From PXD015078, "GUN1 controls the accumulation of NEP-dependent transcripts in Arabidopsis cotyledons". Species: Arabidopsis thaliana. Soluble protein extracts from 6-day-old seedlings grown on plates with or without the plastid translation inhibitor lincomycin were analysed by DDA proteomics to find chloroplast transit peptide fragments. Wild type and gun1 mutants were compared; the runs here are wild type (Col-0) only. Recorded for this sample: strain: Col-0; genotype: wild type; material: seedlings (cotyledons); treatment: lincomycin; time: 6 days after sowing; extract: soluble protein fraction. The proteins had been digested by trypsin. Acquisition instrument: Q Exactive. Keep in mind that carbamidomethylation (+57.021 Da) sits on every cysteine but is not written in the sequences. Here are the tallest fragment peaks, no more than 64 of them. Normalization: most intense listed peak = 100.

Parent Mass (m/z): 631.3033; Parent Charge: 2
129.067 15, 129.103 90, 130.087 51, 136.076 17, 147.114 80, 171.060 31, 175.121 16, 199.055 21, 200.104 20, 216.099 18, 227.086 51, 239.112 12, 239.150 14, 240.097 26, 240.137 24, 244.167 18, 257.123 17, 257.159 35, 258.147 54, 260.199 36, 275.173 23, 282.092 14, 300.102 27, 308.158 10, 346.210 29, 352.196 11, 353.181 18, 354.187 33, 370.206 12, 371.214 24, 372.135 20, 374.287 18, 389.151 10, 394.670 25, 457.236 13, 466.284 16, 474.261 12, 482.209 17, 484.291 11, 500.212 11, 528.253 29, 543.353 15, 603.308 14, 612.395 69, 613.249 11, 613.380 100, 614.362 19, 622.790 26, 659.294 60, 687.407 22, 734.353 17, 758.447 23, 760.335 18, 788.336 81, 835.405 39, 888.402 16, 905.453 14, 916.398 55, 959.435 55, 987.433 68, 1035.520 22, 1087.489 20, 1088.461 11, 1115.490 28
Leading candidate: no confident match
Precursor neutral mass: 1260.592 Da